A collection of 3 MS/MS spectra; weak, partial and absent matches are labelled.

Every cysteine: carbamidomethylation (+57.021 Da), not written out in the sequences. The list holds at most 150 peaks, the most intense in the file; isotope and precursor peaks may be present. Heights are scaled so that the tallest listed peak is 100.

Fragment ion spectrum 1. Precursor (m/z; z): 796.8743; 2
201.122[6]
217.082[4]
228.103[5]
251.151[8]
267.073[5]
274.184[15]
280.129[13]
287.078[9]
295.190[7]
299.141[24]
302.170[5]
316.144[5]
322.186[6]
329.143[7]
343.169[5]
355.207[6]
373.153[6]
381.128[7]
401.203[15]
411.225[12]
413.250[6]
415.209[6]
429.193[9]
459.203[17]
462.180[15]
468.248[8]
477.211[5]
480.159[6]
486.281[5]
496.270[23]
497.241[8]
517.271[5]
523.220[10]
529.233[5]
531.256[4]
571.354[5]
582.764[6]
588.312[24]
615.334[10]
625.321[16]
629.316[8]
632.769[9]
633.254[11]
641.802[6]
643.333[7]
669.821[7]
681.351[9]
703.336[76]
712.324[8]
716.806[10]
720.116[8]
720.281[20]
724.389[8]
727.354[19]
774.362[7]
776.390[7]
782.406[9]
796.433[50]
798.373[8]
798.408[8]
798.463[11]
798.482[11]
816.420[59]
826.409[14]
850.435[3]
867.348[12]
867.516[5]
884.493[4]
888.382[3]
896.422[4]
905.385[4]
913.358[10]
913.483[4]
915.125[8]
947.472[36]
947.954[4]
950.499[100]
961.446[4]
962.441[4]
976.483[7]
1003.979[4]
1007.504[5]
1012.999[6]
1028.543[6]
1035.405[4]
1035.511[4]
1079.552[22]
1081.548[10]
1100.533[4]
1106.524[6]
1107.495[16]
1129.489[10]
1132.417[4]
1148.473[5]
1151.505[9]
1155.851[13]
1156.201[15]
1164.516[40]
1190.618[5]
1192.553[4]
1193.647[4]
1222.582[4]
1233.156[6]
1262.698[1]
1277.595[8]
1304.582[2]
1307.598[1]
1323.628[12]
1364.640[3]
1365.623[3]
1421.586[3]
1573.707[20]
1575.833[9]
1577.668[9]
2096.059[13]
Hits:
#1 EVSLGCMLN(deam)GQEVR	firm
Modifications: deamidation on N9 | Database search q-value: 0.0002 | Protein's organism: Homo sapiens | Observed mass: 1591.734 Da | Order not shown by the fragments: E1-V2, G10-E12, V13-R14
What each peak is:
m/z 201.122: a2
m/z 274.184: y2
m/z 316.144: b3
m/z 411.225: b4-H2O
m/z 468.248: b5-H2O
m/z 582.764: y10++
m/z 588.312: y5
m/z 703.336: y6
m/z 816.420: y7
m/z 947.472: y8
m/z 1107.495: y9
m/z 1164.516: y10
m/z 1277.595: y11
m/z 1364.640: y12

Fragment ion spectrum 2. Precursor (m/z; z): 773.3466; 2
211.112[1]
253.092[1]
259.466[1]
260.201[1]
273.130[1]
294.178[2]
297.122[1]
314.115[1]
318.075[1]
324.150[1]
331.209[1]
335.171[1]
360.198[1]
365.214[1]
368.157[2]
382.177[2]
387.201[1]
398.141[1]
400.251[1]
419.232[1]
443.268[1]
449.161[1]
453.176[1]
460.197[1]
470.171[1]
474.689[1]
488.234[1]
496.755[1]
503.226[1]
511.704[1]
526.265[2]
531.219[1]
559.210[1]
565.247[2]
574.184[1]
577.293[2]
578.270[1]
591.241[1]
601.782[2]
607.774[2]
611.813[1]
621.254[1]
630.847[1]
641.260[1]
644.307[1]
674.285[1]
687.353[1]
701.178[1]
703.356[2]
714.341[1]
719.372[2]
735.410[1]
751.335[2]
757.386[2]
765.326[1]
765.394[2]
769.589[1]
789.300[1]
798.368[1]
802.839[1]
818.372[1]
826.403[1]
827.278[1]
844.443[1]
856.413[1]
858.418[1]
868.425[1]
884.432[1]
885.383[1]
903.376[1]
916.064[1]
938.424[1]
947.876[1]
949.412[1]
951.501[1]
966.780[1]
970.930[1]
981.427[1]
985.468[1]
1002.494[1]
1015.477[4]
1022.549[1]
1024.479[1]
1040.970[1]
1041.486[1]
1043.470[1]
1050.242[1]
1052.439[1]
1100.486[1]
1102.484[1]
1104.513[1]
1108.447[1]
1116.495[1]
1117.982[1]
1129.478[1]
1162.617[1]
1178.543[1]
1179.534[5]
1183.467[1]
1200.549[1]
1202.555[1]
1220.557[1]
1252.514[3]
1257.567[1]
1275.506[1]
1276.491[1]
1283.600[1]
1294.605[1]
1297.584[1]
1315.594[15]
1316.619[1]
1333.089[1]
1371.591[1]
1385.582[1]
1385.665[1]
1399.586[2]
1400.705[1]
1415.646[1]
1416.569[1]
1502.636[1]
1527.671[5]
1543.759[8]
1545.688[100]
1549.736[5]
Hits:
#1 TEHYEEQIEAFK, carrying a sodium ion in place of a proton (+21.982 Da) at an undetermined site	good
Protein's organism: Homo sapiens | Observed mass: 1544.679 Da
What each peak is:
m/z 294.178: y2
m/z 365.214: y3
m/z 368.157: b3
m/z 503.226: a4
m/z 531.219: b4
m/z 591.241: b9++
m/z 757.386: y6
m/z 789.300: b6
m/z 868.425: y7-H2O
m/z 1015.477: y8
m/z 1178.543: y9
m/z 1252.514: b10
m/z 1297.584: y10-H2O
m/z 1315.594: y10
m/z 1371.591: a11
m/z 1399.586: b11
m/z 1545.688: p

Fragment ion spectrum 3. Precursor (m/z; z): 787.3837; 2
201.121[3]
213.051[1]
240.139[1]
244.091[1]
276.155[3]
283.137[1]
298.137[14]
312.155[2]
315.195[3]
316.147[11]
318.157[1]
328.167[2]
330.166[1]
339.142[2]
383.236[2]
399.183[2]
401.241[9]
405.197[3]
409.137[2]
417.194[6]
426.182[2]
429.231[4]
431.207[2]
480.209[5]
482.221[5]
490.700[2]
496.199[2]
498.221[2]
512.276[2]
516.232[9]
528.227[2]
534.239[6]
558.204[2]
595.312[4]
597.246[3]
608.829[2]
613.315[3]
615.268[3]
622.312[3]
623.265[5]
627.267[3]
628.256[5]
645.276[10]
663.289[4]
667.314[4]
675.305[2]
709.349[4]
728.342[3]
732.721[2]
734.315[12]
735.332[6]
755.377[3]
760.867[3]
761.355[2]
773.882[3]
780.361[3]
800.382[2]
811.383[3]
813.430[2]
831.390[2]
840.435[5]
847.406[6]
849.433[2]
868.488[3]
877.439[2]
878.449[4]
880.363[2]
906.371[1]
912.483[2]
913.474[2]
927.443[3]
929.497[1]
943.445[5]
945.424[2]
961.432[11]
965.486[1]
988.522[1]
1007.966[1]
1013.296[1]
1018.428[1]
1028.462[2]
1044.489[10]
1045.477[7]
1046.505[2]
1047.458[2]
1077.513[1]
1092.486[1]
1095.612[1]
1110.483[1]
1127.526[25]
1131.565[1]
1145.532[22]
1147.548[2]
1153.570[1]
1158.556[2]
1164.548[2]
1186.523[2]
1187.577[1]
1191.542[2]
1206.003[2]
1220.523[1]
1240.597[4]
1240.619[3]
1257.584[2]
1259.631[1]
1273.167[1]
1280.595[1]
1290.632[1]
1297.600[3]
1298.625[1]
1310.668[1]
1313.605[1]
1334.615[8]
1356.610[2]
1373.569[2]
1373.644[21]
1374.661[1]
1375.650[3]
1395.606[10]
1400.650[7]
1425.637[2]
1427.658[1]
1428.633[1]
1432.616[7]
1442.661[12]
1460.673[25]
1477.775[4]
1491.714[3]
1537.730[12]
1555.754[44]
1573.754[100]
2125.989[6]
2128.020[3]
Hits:
#1 ISDLTT(-h2o)NLAEEEEK	fair
#2 ISDLT(-h2o)TNLAEEEEK	speculative
Same sequence; the site is what is uncertain.
Protein's organism: Homo sapiens | Observed mass: 1572.753 Da
What each peak is, assuming the first:
m/z 201.121: b2
m/z 276.155: y2
m/z 298.137: b3-H2O
m/z 312.155: internal DLT-H2O
m/z 316.147: b3
m/z 330.166: internal DLT
m/z 401.241: a4
m/z 405.197: y3
m/z 417.194: internal SDLT
m/z 429.231: b4
m/z 512.276: b5-H2O
m/z 516.232: y4-H2O
m/z 534.239: y4
m/z 595.312: b6-H2O
m/z 613.315: b6
m/z 645.276: y5-H2O
m/z 663.289: y5
m/z 709.349: b7-H2O
m/z 734.315: y6
m/z 840.435: b8
m/z 847.406: y7
m/z 943.445: y8-H2O
m/z 961.432: y8
m/z 1044.489: y9
m/z 1127.526: y10-H2O
m/z 1145.532: y10
m/z 1240.597: y11-H2O
m/z 1280.595: b12-H2O
m/z 1298.625: b12
m/z 1356.610: y12-NH3
m/z 1373.644: y12
m/z 1427.658: b13
m/z 1442.661: y13-H2O
m/z 1460.673: y13
m/z 1573.754: p

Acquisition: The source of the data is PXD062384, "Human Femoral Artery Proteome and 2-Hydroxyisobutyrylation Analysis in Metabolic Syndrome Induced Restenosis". Sampled organism(s): Homo sapiens. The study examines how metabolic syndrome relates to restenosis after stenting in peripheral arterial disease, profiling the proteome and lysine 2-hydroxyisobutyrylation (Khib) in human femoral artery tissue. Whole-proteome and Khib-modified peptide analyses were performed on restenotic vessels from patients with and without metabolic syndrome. The proteins had been digested by trypsin. These spectra were measured on timsTOF Pro. The software merged each recognised isotope cluster into one peak at charge 1.